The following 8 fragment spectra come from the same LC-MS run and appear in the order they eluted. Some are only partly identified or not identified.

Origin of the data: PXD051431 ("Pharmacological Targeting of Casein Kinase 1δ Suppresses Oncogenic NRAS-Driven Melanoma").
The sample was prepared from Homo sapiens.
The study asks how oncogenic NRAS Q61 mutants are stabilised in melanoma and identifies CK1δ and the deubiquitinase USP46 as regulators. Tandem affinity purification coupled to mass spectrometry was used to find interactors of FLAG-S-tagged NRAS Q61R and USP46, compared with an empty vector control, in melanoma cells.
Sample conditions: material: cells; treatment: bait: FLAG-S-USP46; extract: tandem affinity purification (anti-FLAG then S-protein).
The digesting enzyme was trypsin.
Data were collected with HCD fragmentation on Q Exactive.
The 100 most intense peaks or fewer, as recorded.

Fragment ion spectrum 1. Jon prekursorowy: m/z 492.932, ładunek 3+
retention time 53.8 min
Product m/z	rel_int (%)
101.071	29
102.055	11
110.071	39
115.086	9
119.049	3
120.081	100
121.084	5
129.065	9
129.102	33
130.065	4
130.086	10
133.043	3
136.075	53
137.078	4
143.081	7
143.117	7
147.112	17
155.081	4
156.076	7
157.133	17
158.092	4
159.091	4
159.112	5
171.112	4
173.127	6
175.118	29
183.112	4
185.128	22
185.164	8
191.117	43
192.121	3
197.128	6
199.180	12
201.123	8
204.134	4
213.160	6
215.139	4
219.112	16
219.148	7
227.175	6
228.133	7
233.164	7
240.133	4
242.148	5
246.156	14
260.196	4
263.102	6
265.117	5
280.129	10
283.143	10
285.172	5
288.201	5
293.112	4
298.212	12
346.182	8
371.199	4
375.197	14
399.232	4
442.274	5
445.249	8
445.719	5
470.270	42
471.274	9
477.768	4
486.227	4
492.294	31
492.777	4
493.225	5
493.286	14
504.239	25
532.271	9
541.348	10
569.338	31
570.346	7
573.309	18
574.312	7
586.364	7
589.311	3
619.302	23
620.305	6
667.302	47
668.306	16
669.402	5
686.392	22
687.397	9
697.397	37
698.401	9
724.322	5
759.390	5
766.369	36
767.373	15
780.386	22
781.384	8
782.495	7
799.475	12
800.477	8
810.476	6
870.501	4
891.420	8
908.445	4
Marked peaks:
y1+ +R 175.12
y2+ +A 246.16
y3+ +E 375.20
y4+ +E 504.24
y5+ +Y 667.30
y6+ +I 780.39
y7+ +Q 908.45
b3+ +REL 399.23
b4+ +A 470.27
b5+ +V 569.34
b5++ 285.17
b6+ +Q 697.40
b7+ +I 810.48
y1-NH3+ 158.09
y4-H2O+ 486.23
y7-NH3+ 891.42
y7-H2O++ 445.72
b3-H2O++ 191.12
a4+ 442.27
a6+ 669.40
Imm-Q 101.07
Imm-E 102.06
Imm-Y 136.08
Imm-Y isotope 137.08
b4+ isotope 471.27
b5+ isotope 570.35
y5+ isotope 668.31
b6+ isotope 698.40
y6+ isotope 781.38
What it could be: {"RELAVQIYEEAR": 0.99}
Theoretical neutral mass: 1475.7732 Da | Bond coverage: 9 of 11

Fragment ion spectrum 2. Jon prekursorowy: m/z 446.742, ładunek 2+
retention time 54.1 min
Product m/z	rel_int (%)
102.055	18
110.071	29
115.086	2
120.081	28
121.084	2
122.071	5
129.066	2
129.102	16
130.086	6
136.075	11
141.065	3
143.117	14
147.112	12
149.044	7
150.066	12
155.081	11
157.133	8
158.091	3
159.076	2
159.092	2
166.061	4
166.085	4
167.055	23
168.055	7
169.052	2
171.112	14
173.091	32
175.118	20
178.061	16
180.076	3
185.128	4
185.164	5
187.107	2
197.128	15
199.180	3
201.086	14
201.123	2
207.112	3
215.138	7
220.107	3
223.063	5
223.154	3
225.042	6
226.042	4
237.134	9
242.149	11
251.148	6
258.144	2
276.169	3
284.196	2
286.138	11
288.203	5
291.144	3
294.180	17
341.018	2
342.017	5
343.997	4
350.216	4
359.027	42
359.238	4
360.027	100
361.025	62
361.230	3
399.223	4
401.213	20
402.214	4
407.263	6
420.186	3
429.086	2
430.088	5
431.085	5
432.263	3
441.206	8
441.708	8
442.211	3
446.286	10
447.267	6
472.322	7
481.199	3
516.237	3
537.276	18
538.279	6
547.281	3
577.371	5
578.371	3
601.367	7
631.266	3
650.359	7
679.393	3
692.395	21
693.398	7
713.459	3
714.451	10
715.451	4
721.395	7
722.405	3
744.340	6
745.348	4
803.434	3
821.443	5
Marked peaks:
y1+ +K 147.11
y2+ +F 294.18
y3+ +L 407.26
y5+ +GL 577.37
y6+ +D 692.40
y7+ +E 821.44
b2+ +AE 201.09
y1-H2O+ 129.10
y1-NH3+ 130.09
y2-H2O+ 276.17
y7-H2O+ 803.43
a2+ 173.09
Imm-E 102.06
Imm-F 120.08
Imm-F isotope 121.08
y5+ isotope 578.37
y6+ isotope 693.40
What it could be: {"AEDGLLFK": 0.90}
Theoretical neutral mass: 891.4702 Da | Bond coverage: 6 of 7

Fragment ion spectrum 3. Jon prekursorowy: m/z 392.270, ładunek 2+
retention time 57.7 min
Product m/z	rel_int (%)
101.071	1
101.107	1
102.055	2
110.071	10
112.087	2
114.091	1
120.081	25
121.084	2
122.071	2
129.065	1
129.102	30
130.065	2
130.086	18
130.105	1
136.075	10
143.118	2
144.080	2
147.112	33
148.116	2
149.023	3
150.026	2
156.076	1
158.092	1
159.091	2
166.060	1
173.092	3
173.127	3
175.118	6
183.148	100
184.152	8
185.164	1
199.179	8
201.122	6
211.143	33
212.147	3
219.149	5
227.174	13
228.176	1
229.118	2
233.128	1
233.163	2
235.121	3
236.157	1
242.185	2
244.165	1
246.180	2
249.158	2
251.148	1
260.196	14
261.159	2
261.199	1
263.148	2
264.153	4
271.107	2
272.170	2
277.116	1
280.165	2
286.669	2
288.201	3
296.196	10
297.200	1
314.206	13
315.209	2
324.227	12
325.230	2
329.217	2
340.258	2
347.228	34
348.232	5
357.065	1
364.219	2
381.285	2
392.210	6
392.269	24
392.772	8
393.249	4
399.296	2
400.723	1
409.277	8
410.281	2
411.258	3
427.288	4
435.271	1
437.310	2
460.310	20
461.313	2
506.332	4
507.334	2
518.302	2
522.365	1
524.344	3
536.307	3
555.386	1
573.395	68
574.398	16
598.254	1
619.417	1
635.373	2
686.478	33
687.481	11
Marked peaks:
y1+ +K 147.11
y2+ +L 260.20
y3+ +S 347.23
y4+ +I 460.31
y5+ +L 573.40
y6+ +I 686.48
b2+ +PI 211.14
b3+ +L 324.23
b4+ +I 437.31
b5+ +S 524.34
y1-H2O+ 129.10
y1-NH3+ 130.09
y2-H2O+ 242.19
y3-H2O+ 329.22
y5-H2O+ 555.39
b5-H2O+ 506.33
b6-H2O+ 619.42
a2+ 183.15
p++ 392.27
internal IS-CO 173.13
internal IL-CO 199.18
internal IS 201.12
internal IL 227.17
internal LIS-H2O 296.20
internal LIS 314.21
internal ILI 340.26
internal ILIS 427.29
Imm-K 101.11
y1-H2O+ isotope 130.11
y1+ isotope 148.12
a2+ isotope 184.15
b2+ isotope 212.15
internal IL isotope 228.18
y2+ isotope 261.20
internal LIS-H2O isotope 297.20
internal LIS isotope 315.21
b3+ isotope 325.23
y3+ isotope 348.23
p++ isotope 392.77
y4+ isotope 461.31
b5-H2O+ isotope 507.33
y5+ isotope 574.40
y6+ isotope 687.48
What it could be: {"PILISLK": 0.99}
Theoretical neutral mass: 782.5266 Da | Bond coverage: 6 of 6

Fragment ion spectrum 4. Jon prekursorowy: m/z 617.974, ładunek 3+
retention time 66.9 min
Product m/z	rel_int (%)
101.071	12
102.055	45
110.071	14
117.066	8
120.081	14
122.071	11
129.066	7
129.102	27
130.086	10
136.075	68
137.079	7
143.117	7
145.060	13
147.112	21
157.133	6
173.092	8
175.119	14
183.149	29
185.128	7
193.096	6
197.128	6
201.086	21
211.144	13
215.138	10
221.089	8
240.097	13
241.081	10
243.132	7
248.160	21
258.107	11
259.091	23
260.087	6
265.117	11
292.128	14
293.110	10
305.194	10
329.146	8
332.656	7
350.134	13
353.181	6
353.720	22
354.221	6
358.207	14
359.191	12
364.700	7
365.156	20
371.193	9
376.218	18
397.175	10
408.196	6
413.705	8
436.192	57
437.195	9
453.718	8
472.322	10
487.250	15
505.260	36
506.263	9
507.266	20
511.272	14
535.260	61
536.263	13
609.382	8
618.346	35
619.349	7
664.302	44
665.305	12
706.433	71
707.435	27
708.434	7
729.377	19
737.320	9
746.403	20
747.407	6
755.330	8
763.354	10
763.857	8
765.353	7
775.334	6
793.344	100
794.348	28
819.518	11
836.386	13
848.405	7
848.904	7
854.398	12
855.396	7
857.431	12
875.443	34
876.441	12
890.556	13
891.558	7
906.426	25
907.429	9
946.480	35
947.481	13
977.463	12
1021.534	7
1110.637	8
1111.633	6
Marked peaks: none made
What it could be: unidentified

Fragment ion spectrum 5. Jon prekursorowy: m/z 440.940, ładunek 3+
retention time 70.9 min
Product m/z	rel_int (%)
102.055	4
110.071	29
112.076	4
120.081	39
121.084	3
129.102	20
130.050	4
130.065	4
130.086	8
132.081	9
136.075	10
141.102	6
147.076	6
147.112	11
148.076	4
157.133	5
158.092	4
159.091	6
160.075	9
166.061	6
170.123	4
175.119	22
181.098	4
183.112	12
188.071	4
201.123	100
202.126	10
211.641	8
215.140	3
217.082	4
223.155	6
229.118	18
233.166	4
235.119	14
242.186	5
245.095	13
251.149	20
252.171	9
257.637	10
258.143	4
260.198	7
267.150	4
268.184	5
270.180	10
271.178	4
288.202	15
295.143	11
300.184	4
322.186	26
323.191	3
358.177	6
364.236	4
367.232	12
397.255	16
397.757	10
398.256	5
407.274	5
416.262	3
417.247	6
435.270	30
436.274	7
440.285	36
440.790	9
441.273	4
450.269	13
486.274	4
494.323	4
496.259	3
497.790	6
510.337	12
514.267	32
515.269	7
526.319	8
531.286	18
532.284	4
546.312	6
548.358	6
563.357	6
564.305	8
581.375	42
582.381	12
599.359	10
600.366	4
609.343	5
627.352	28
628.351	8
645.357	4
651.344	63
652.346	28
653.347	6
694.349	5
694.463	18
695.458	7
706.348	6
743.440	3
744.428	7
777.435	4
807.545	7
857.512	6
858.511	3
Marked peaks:
y1+ +K 147.11
y2+ +L 260.20
y3+ +H 397.26
y4+ +L 510.34
y5+ +A 581.38
y6+ +L 694.46
y7+ +I 807.55
y9++ +PM[Oxidation] 526.32
b2+ +[Formyl]-KL 270.18
b3+ +P 367.23
b4+ +M[Oxidation] 514.27
b4++ 257.64
b5+ +I 627.35
y1-NH3+ 130.09
y9-CH4SO++ 494.32
b2-H2O+ 252.17
b4-CH4SO+ 450.27
b4-H2O+ 496.26
b5-CH4SO+ 563.36
b5-H2O+ 609.34
a1+ 129.10
a2+ 242.19
a4+ 486.27
a5+ 599.36
internal ALH 322.19
internal LPM[Oxidation] 358.18
internal LHL 364.24
internal LALH 435.27
Imm-H 110.07
internal ALH isotope 323.19
y3+ isotope 398.26
internal LALH isotope 436.27
b4+ isotope 515.27
y5+ isotope 582.38
a5+ isotope 600.37
b5+ isotope 628.35
What it could be: {"[Formyl]-KLPM[Oxidation]ILALHLK": 0.80, "K[Formyl]LPM[Oxidation]ILALHLK": 0.05}
Too few site-determining ions to place the modification firmly.

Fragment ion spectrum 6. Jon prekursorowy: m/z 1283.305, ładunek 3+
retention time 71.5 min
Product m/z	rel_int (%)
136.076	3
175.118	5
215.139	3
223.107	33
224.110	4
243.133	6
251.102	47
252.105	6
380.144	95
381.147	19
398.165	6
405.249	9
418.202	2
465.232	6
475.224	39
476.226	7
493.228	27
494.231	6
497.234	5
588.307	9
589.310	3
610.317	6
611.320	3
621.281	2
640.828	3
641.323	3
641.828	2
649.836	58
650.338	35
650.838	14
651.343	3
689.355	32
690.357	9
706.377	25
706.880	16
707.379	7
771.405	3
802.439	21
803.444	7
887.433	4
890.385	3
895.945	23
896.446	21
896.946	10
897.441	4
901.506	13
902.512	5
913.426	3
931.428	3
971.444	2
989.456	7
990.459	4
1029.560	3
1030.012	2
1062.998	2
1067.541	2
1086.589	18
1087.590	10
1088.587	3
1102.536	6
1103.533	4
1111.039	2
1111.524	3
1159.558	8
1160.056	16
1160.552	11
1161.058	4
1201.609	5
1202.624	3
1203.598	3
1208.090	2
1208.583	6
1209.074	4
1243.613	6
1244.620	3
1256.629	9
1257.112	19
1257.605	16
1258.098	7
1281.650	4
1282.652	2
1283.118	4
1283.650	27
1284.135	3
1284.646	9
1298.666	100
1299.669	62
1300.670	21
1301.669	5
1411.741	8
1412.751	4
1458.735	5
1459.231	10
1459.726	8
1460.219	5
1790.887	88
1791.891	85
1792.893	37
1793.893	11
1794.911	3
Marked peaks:
y1+ +R 175.12
y5+ 621.28
y11+ 1243.61
y20++ 1111.04
y21++ +P 1159.56
y22++ +P 1208.09
y23++ +P 1256.63
y27++ 1458.74
b9+ 931.43
y20-NH3++ 1102.54
b9-H2O+ 913.43
y21++ isotope 1160.06
y21++ 2nd isotope 1160.55
y21++ 3rd isotope 1161.06
y22++ isotope 1208.58
y11+ isotope 1244.62
y27++ isotope 1459.23
y27++ 2nd isotope 1459.73
y27++ 3rd isotope 1460.22
What it could be: {"ALDEVTSSQPPPLPPPPPPAQETQEPSPILDSEETR with an M+1 precursor": 0.45, "ALDEVTSSQPPPLPPPPPPAQ[Deamidated]ETQEPSPILDSEETR": 0.20, "ALDEVTSSQPPPLPPPPPPAQETQ[Deamidated]EPSPILDSEETR": 0.20}

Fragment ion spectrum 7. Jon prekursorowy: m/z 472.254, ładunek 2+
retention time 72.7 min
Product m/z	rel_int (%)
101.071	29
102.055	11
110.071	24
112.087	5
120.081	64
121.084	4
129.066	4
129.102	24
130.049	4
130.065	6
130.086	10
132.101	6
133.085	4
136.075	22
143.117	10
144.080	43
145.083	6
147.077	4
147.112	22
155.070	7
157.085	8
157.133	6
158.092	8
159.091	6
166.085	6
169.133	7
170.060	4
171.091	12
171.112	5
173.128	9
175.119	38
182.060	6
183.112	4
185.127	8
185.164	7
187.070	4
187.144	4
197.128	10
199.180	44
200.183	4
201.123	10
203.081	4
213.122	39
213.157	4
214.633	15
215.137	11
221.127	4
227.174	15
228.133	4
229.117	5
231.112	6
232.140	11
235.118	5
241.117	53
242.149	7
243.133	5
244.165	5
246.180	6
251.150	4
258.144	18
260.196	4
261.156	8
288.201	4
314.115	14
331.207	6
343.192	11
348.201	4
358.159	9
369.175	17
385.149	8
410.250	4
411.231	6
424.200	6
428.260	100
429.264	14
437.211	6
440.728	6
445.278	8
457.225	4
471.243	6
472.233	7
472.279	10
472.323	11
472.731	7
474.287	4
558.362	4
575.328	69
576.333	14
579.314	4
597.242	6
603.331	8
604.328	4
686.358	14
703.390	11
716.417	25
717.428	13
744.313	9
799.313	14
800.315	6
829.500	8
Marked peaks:
y1+ +R 175.12
y2+ +L 288.20
y3+ +W 474.29
y4+ +E 603.33
y1-NH3+ 158.09
Imm-E 102.06
Imm-R-NH3 112.09
Imm-W 159.09
What it could be: {"KDPEWLR": 0.40}

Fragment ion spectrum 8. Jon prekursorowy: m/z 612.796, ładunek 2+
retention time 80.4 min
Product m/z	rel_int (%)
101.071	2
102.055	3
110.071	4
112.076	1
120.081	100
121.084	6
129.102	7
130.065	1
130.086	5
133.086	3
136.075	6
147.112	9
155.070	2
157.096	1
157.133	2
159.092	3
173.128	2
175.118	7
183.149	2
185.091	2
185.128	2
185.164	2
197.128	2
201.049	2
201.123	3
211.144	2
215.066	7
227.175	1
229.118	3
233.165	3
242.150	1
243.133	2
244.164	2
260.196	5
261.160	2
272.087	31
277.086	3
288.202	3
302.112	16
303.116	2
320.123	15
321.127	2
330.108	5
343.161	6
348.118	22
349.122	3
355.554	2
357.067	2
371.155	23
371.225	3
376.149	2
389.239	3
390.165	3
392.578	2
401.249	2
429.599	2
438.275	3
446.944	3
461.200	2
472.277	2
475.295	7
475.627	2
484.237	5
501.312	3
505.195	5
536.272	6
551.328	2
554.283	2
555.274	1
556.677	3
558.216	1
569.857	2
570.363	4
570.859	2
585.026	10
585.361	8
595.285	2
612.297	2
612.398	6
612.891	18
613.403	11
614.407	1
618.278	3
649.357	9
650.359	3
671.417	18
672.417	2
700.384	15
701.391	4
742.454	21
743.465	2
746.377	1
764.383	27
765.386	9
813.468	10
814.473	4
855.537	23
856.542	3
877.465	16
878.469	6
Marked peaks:
y1+ +K 147.11
y2+ +L 260.20
y3+ +E 389.24
y4+ +M[Oxidation] 536.27
y5+ +L 649.36
y6+ +D 764.38
y7+ +I 877.47
b2+ +[Formyl]-DG 201.05
b3+ +F 348.12
b4+ +I 461.20
y1-H2O+ 129.10
y1-NH3+ 130.09
y3-H2O+ 371.23
y4-CH4SO+ 472.28
y5-CH4SO+ 585.36
y6-CH4SO+ 700.38
y6-H2O+ 746.38
y7-CH4SO+ 813.47
b3-H2O+ 330.11
b5-H2O+ 558.22
a3+ 320.12
internal ID-CO 201.12
internal ID 229.12
internal FI-CO 233.17
internal EL 243.13
internal FI 261.16
internal M[Oxidation]E 277.09
internal DLM[Oxidation] 376.15
internal LM[Oxidation]E 390.17
internal DLM[Oxidation]E 505.20
Imm-E 102.06
Imm-F 120.08
Imm-F isotope 121.08
a3+ isotope 321.13
b3+ isotope 349.12
y5+ isotope 650.36
y6-CH4SO+ isotope 701.39
y6+ isotope 765.39
y7-CH4SO+ isotope 814.47
y7+ isotope 878.47
What it could be: {"[Formyl]-DGFIDLM[Oxidation]ELK": 0.80}